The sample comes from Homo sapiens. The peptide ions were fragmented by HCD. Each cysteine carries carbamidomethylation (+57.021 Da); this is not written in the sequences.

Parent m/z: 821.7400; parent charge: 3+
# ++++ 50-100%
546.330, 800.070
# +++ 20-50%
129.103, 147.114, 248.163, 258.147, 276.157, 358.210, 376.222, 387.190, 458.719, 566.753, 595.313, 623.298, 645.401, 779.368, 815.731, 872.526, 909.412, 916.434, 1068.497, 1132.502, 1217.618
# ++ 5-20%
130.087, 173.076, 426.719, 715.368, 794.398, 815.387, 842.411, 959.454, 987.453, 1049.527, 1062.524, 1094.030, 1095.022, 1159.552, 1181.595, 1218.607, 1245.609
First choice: QKITTMQKCVISEHM[+15.9949]QVEEK
Estimated probability: 90%
Mods: oxidation on M15
Molecular formula: C102H175N29O35S3
Calculated mass: 2462.1968 Da
Backbone bonds with an ion: 6 of 19
Neutral mass: 2462.198 Da
Stretches of unproven order: Q1-V10, S12-E13, M15-E18
Interpreted peaks: y1-H2O 129.103 | y1-NH3 130.087 | y1 147.114 | y2-H2O 258.147 | y2 276.157 | y3-H2O 387.190 | y7-CH4SO++ 426.719 | y7++ 458.719 | y9++ 566.753 | y10++ 623.298 | y6-CH4SO 715.368 | y6 779.368 | y7 916.434 | y18-H2O++ 1095.022 | y9 1132.502 | y10-CH4SO 1181.595